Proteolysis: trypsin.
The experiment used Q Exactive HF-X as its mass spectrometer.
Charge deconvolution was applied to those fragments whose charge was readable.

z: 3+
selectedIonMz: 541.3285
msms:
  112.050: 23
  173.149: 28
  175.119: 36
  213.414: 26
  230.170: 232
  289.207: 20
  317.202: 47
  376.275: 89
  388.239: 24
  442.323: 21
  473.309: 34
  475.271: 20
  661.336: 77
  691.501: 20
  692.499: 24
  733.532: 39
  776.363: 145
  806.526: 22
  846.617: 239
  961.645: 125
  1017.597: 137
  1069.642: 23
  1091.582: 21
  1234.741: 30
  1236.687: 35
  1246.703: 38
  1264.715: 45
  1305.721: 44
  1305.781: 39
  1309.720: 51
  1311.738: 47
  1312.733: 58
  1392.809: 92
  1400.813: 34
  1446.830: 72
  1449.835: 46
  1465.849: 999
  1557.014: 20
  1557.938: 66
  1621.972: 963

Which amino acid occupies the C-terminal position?
K (lysine).

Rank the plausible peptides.
(tmt)-SASADDIK(tmt)K(tmt) [0.99]

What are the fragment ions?
whole tag: 230.170
a1: 289.207
b1: 317.202
y1: 376.275
b2: 388.239
b3: 475.271
b5: 661.336
y2: 733.532
b6: 776.363
y3: 846.617
y4: 961.645
y7: 1234.741
b8: 1246.703
y8: 1305.781
prec: 1621.972

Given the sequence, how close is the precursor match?
The computed m/z is 541.3291; the error is therefore -1.1 ppm.

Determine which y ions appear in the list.
y1, y2, y3, y4, y7 and y8.